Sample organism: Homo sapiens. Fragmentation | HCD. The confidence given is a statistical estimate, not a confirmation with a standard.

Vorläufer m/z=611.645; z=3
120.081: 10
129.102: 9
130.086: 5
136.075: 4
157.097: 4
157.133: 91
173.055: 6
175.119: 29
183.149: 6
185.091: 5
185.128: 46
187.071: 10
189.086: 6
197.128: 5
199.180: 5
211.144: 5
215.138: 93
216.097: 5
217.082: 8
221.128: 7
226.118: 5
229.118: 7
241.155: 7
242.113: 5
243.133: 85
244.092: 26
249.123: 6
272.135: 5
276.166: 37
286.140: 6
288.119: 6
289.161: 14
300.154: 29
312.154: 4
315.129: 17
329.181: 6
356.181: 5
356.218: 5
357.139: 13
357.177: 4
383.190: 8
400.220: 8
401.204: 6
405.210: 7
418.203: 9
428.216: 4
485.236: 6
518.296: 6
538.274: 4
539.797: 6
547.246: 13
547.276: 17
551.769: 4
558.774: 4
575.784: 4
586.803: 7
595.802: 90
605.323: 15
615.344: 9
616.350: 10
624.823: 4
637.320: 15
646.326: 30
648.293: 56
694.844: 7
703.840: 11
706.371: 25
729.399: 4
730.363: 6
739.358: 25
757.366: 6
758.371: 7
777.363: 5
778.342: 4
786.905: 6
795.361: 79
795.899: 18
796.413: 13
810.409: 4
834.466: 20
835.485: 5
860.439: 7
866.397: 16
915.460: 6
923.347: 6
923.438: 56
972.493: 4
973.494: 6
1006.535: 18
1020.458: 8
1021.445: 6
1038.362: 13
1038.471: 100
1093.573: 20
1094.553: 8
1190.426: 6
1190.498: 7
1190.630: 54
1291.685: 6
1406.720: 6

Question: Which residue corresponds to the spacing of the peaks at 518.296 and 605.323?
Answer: gap=87.027; residue=serine (S); residue mass=87.032

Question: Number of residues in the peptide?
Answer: The peptide is 17 residues long.

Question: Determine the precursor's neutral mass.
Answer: By the relation M = (m/z − 1.00728) × 3, M is 1831.913 Da.

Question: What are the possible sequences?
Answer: LEIADTPSGDKTSLETR
Confidence: very strong
Next best: nothing close

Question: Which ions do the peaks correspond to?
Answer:
175.12  y1
215.14  a2
242.11  internal PSG
243.13  b2
276.17  y2
286.14  internal TPS
288.12  internal ADT
300.15  internal IAD
356.22  b3
357.14  internal PSGD
401.20  internal IADT
405.21  y3
485.24  internal PSGDK
518.30  y4
538.27  y10-H2O^2+
547.28  y10^2+
586.80  y11-H2O^2+
595.80  y11^2+
605.32  y5
637.32  y12-H2O^2+
646.33  y12^2+
703.84  y13^2+
706.37  y6
739.36  y14^2+
795.90  y15^2+
834.47  y7

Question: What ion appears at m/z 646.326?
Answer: m/z 646.326, ion y12^2+, the last 12 residues (TPSGDKTSLETR), charge 2+.

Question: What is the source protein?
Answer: Annexin A6 (ANXA6, P08133), residues 530 to 546.

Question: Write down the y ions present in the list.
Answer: y1, y2, y3, y4, y5, y6, y7, y10, y11, y12, y13, y14 and y15.

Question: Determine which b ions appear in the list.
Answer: b2 and b3.